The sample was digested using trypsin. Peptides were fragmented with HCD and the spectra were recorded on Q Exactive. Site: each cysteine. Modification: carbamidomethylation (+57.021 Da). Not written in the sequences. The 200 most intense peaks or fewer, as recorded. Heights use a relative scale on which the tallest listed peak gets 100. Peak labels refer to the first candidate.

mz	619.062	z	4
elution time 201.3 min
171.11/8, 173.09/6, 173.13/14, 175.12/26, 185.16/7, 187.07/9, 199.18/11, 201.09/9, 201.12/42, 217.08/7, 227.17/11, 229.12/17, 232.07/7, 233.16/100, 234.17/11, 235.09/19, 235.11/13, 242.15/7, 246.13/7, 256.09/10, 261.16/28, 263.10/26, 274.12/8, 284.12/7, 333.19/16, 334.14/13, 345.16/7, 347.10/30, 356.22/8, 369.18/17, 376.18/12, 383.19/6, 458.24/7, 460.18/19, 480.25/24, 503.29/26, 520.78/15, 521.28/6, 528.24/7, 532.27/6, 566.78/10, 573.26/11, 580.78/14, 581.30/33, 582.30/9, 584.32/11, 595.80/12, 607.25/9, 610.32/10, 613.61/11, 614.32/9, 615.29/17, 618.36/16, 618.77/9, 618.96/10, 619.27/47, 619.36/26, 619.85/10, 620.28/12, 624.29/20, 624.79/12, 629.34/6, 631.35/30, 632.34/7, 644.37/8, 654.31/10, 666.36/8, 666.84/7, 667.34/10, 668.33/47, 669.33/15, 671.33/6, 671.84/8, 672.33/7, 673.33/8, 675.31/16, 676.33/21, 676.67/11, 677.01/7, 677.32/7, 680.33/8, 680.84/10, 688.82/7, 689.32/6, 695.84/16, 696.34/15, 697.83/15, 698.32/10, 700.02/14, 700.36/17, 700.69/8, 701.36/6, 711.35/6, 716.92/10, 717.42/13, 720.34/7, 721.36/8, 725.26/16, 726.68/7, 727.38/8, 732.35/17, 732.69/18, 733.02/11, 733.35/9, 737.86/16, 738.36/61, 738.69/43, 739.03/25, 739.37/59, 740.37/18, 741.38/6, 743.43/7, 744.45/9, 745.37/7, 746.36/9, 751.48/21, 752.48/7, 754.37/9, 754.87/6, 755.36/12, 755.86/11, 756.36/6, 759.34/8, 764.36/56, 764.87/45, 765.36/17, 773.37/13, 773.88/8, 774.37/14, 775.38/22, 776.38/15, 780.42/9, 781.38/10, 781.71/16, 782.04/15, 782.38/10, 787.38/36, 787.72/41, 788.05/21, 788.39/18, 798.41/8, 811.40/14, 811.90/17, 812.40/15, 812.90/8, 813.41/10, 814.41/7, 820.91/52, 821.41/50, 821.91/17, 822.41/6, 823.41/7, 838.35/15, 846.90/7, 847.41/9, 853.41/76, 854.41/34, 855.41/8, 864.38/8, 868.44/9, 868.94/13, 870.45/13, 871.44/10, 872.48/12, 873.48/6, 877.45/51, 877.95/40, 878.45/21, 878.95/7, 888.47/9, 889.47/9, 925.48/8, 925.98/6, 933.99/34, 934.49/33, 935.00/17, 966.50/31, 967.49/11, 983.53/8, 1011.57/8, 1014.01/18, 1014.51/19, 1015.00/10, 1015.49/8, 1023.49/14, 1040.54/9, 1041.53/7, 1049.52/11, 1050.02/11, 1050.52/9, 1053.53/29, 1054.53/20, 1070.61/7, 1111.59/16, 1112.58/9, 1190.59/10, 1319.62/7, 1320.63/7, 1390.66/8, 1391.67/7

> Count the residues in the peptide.
Residue count: 22.

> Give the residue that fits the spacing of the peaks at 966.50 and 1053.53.
The gap comes to 87.03. The residue that fits is serine (S), residue mass 87.03.

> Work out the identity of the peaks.
175.12 (y1+ +R), 333.19 (y3+ +SA), 480.25 (y4+ +F), 581.30 (y5+ +T), 668.33 (y6+ +S), 853.41 (y8+ +NA), 966.50 (y9+ +L), 1053.53 (y10+ +S), 1190.59 (y11+ +H), 595.80 (y11++), 1319.62 (y12+ +E), 1390.66 (y13+ +A), 695.84 (y13++), 764.36 (y14++ +H), 820.91 (y15++ +L), 877.45 (y16++ +I), 933.99 (y17++ +L), 1014.01 (y18++ +C), 1049.52 (y19++ +A), 700.02 (y19+++), 738.36 (y20+++ +D), 787.38 (y21+++ +F), 261.16 (b2+ +IF), 376.18 (b3+ +D), 607.25 (b5+ +AC), 720.34 (b6+ +L), 754.37 (b13++), 721.36 (y7-H2O+), 755.36 (y14-H2O++), 811.90 (y15-H2O++), 868.44 (y16-H2O++), 868.94 (y16-NH3++), 925.48 (y17-NH3++), 745.37 (b13-H2O++), 233.16 (a2+), 173.09 (internal AE-CO), 173.13 (internal SL-CO), 187.07 (internal DA), 199.18 (internal LI-CO), 201.09 (internal AE), 201.12 (internal SL), 227.17 (internal LI), 232.07 (internal AC), 235.11 (internal FS), 246.13 (internal CL-CO), 263.10 (internal FD), 274.12 (internal CL), 334.14 (internal FDA), 345.16 (internal ACL), 347.10 (internal DAC), 458.24 (internal ACLI), 460.18 (internal DACL), 234.17 (a2+ iso1), 582.30 (y5+ iso1), 669.33 (y6+ iso1), 696.34 (y13++ iso1), 700.36 (y19+++ iso1), 700.69 (y19+++ iso2), 738.69 (y20+++ iso1), 739.03 (y20+++ iso2), 739.37 (y20+++ iso3), 754.87 (b13++ iso1), 755.86 (y14-H2O++ iso1), 756.36 (y14-H2O++ iso2), 764.87 (y14++ iso1), 765.36 (y14++ iso2), 787.72 (y21+++ iso1), 788.05 (y21+++ iso2), 788.39 (y21+++ iso3), 812.40 (y15-H2O++ iso1), 812.90 (y15-H2O++ iso2), 821.41 (y15++ iso1), 821.91 (y15++ iso2), 822.41 (y15++ iso3), 854.41 (y8+ iso1), 855.41 (y8+ iso2), 877.95 (y16++ iso1), 878.45 (y16++ iso2), 878.95 (y16++ iso3), 925.98 (y17-NH3++ iso1), 934.49 (y17++ iso1), 935.00 (y17++ iso2), 967.49 (y9+ iso1), 1014.51 (y18++ iso1), 1015.00 (y18++ iso2), 1050.02 (y19++ iso1), 1050.52 (y19++ iso2), 1054.53 (y10+ iso1), 1391.67 (y13+ iso1)

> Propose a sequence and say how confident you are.
IFDACLILHAEHSLNASTFSAR (99%)

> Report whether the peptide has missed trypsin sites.
Count: 0.

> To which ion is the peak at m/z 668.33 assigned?
m/z 668.33 is due to y6+, that is, the last 6 residues (STFSAR), charge 1+.

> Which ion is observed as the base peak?
What appears at m/z 233.16 is a2+, namely the first 2 residues (IF), charge 1+, minus CO.